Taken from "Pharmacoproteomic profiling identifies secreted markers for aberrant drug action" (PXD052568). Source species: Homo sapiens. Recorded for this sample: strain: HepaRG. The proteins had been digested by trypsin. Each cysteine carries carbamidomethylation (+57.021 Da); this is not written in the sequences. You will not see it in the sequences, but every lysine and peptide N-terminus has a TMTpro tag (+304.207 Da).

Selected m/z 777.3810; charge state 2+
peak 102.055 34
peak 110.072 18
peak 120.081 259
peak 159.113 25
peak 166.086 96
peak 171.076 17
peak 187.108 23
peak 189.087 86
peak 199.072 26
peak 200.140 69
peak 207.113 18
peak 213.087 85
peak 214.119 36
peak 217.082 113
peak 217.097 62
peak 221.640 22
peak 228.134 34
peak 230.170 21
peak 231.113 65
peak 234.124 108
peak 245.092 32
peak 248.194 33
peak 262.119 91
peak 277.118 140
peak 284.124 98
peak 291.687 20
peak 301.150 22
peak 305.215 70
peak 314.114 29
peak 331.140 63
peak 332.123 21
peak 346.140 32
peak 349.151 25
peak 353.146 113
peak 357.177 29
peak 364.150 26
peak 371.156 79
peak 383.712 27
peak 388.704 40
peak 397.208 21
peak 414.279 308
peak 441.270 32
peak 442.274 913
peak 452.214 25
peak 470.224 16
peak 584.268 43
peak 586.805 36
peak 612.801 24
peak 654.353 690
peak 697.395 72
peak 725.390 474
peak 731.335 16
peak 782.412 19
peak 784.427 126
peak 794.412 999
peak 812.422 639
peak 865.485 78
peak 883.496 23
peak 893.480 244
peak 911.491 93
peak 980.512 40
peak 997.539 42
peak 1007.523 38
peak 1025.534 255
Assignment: HPDASVNFSEF, probability 99%
Chemical formula: C64[13C]7H101N15[15N]2O22
Calculated mass: 1552.7483 Da
Precursor mass error: -0.5 ppm
Bond coverage: 8 of 10
Protein's organism: Homo sapiens
Neutral mass: 1552.747 Da
Annotation: 102.055 [Imm-E]; 110.072 [Imm-H]; 120.081 [Imm-F]; 159.113 [int SV-CO]; 166.086 [y1]; 187.108 [int SV]; 189.087 [int SE-CO]; 199.072 [int SE-H2O]; 213.087 [int PD]; 214.119 [int VN]; 217.082 [int SE]; 234.124 [int NF-CO]; 262.119 [int NF]; 277.118 [y2-H2O]; 284.124 [int PDA]; 301.150 [int SVN]; 305.215 [tag ion]; 331.140 [int NFS-H2O]; 349.151 [int NFS]; 364.150 [y3-H2O]; 371.156 [int PDAS]; 414.279 [a1]; 442.274 [b1]; 470.224 [int PDASV]; 584.268 [int PDASVN]; 586.805 [b8 2+]; 654.353 [b3]; 697.395 [a4]; 725.390 [b4]; 784.427 [a5]; 794.412 [b5-H2O]; 812.422 [b5]; 883.496 [a6]; 893.480 [b6-H2O]; 911.491 [b6]; 997.539 [a7]; 1007.523 [b7-H2O]; 1025.534 [b7]